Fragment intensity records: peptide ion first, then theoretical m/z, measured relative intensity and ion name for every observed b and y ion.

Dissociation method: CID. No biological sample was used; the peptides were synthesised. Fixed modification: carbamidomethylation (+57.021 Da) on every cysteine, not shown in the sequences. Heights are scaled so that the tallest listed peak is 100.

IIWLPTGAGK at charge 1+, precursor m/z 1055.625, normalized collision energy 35
332.193	5	y4
413.255	10	b3
433.241	2	y5
526.339	6	b4
530.293	100	y6
623.392	1	b5
643.377	20	y7
724.439	5	b6
781.461	3	b7
829.457	31	y8
852.498	16	b8
909.519	5	b9
942.541	4	y9

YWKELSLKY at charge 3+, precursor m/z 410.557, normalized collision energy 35
182.081	5	y1
255.650	5	y4++
304.147	3	b4++
310.176	6	y2
312.192	2	y5++
350.150	12	b2
360.689	16	b5++
404.205	11	b6++
423.260	12	y3
440.761	36	y7++
510.292	29	y4
524.795	9	b8++
533.800	100	y8++
607.287	5	b4
623.376	3	y5
720.372	2	b5
752.419	3	y6
920.488	1	b7

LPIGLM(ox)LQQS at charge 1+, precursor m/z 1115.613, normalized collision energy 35
362.167	2	y3
381.250	4	b4
475.251	1	y4
494.334	4	b5
622.286	5	y5
641.369	30	b6
735.371	2	y6
754.453	24	b7
792.392	8	y7
882.512	52	b8
905.476	10	y8
1002.529	17	y9
1010.570	100	b9